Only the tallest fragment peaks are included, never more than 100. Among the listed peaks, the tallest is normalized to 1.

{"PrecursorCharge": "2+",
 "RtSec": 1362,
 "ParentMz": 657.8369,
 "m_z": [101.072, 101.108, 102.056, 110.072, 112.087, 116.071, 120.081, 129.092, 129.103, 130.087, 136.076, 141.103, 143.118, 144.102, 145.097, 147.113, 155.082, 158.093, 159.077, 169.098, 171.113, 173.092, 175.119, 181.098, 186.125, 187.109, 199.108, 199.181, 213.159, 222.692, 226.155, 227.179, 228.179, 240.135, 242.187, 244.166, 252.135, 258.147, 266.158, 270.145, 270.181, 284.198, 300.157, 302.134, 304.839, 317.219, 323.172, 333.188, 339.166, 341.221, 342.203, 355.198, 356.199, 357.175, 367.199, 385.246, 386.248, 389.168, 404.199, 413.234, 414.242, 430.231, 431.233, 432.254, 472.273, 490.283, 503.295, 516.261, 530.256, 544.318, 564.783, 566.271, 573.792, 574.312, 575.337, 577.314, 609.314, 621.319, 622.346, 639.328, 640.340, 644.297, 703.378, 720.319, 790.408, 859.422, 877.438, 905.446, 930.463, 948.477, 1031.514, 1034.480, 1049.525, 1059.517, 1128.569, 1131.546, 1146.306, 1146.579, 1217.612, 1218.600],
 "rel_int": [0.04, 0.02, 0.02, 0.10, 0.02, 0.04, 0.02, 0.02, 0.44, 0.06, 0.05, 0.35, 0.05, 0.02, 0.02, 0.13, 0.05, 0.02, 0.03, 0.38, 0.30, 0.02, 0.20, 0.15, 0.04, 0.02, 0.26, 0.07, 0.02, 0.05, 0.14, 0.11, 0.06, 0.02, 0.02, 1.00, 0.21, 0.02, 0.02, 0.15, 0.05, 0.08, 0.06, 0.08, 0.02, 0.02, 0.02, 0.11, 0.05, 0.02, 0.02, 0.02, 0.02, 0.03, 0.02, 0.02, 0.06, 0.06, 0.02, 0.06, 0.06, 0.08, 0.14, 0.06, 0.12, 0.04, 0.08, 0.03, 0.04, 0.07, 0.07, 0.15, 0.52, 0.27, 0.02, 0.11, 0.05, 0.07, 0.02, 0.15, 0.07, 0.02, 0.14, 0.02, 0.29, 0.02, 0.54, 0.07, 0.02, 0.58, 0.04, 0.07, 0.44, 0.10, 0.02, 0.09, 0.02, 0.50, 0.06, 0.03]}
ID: PAPTASSQ[Deamidated]AAVSAR
Conf.: 99%
Precursor mass error: +1.3 ppm
Share of listed intensity explained: 54%
Protein match: Syntaxin-binding protein 2 (STXBP2, Q15833)
Measured neutral mass: 1313.659 Da
Marked peaks: R-17 immonium (112.087), a_2 (141.103), AV-28 internal (143.118), TA-28 internal (145.097), TA-18 internal (155.082), y_1-17 (158.093), AS internal (159.077), b_2 (169.098), AV internal (171.113), TA internal (173.092), y_1 (175.119), PT-18 internal (181.098), VS internal (187.109), PT internal (199.108), AVS-18 internal (240.135), APT-18 internal (252.135), AVS internal (258.147), APT internal (270.145), y_3 (333.188), PTAS internal (357.175), b_4 (367.199), y_4 (432.254), y_5 (503.295), y_11-18^2+ (516.261), y_12-18^2+ (564.783), y_12^2+ (573.792), y_13^2+ (609.314), y_7 (703.378), y_8 (790.408), y_9-18 (859.422), y_9 (877.438), y_10-18 (930.463), y_10 (948.477), y_11-18 (1031.514), y_11 (1049.525), y_12-18 (1128.569), y_12 (1146.579), y_13 (1217.612)

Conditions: The sample was sourced from Homo sapiens. Sample details: material: liver tissue; method: LC-MS/MS, Q Exactive HF. Tandem mass spectra were obtained by HCD.